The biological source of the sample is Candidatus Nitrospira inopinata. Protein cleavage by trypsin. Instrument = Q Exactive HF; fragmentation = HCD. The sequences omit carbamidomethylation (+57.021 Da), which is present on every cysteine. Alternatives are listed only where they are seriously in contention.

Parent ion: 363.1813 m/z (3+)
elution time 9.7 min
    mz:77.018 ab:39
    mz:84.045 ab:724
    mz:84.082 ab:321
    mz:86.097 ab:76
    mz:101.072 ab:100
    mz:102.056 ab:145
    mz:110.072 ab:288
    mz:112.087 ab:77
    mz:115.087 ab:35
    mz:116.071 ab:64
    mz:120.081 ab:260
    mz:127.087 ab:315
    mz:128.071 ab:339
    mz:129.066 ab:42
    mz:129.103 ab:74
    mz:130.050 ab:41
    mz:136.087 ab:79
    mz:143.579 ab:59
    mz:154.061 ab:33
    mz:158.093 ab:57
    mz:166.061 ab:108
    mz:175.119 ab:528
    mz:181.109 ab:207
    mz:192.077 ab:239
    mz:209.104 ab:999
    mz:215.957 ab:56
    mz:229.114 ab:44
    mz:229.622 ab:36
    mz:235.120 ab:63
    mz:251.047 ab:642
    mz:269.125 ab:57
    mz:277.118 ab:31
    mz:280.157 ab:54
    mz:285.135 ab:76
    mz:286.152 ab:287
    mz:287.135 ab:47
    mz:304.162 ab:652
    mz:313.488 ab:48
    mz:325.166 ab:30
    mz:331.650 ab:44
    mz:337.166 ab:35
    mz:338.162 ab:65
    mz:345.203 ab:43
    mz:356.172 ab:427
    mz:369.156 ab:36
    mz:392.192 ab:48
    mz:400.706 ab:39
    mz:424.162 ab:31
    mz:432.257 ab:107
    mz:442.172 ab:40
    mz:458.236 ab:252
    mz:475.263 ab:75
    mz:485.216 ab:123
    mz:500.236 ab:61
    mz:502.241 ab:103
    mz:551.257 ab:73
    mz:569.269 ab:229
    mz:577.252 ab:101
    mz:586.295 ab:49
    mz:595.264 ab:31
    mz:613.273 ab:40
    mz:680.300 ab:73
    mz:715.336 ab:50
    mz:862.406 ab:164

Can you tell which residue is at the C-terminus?
Arginine, symbol R.

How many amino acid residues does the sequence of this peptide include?
8 residues long.

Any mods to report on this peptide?
Yes. To report: carbamylation on K6.

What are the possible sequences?
AHFEQK[Carbamyl]ER (highly likely)

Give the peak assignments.
175.119 y1, 304.162 y2, 475.263 y3, 209.104 b2, 356.172 b3, 485.216 b4, 613.273 b5, 158.093 y1-17, 286.152 y2-18, 287.135 y2-17, 143.579 y2-18^2, 458.236 y3-17, 229.622 y3-17^2, 586.295 y4-17, 715.336 y5-17, 862.406 y6-17, 500.236 y7-17^2, 338.162 b3-18, 595.264 b5-18, 181.109 a2, 277.118 int FE, 285.135 int HF, 84.045 Imm-E-18, 101.072 Imm-Q, 102.056 Imm-E, 110.072 Imm-H, 112.087 Imm-R-17, 120.081 Imm-F